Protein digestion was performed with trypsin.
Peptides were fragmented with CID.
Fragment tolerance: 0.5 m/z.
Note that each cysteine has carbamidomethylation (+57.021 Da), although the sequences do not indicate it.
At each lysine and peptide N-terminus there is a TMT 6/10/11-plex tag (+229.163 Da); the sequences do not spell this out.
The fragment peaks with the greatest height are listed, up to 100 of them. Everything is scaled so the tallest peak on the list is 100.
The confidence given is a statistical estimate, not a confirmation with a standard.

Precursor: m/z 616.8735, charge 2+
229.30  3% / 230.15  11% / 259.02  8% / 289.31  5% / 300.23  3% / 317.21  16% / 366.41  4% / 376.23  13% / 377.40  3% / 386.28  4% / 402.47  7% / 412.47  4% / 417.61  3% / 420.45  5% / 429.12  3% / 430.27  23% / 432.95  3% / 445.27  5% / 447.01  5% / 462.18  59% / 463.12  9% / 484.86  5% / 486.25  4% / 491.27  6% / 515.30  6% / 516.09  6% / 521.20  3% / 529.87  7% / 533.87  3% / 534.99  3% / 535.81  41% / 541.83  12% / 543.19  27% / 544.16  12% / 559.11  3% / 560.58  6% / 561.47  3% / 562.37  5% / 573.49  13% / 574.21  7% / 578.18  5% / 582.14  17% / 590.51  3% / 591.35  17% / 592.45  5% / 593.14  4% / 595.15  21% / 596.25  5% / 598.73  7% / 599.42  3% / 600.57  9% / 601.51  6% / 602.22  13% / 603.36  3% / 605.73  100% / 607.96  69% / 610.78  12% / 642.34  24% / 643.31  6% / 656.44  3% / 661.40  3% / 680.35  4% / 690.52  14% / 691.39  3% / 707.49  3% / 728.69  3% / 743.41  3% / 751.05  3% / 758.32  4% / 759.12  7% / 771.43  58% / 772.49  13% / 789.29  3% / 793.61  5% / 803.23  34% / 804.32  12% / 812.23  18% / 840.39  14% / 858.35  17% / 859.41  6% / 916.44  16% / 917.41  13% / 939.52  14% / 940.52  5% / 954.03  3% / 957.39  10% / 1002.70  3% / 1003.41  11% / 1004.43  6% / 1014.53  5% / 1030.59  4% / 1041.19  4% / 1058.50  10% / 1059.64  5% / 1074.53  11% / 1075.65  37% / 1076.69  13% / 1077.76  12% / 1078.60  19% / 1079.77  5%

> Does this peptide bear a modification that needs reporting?
No modifications to list.

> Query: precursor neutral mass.
1231.732 Da = 2 × (m/z − 1.00728).

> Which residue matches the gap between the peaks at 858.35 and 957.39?
Taking the difference yields 99.04, in agreement with valine (V), residue mass 99.07.

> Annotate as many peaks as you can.
462.18 -> y4, 591.35 -> y5 +E, 690.52 -> y6 +V, 803.23 -> y7 +L, 916.44 -> y8 +I, 317.21 -> b1 +S, 430.27 -> b2 +I, 543.19 -> b3 +L, 642.34 -> b4 +V, 771.43 -> b5 +E, 858.35 -> b6 +S, 957.39 -> b7 +V, 1058.50 -> b8 +T, 259.02 -> y2-NH3, 574.21 -> y5-NH3, 840.39 -> b6-H2O, 939.52 -> b7-H2O, 515.30 -> a3, 607.96 -> p-H2O^2, 463.12 -> y4 isotope, 544.16 -> b3 isotope, 592.45 -> y5 isotope, 643.31 -> b4 isotope, 691.39 -> y6 isotope, 772.49 -> b5 isotope, 804.32 -> y7 isotope, 859.41 -> b6 isotope, 940.52 -> b7-H2O isotope, 1059.64 -> b8 isotope

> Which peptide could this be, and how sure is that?
SILVESVTR (confidence 99%)

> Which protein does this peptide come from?
Filamin-B (FLNB, O75369), residues 2487 to 2495.

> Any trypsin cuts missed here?
There are none.

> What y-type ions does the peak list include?
y4, y5, y6, y7 and y8.

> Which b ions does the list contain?
b1, b2, b3, b4, b5, b6, b7 and b8.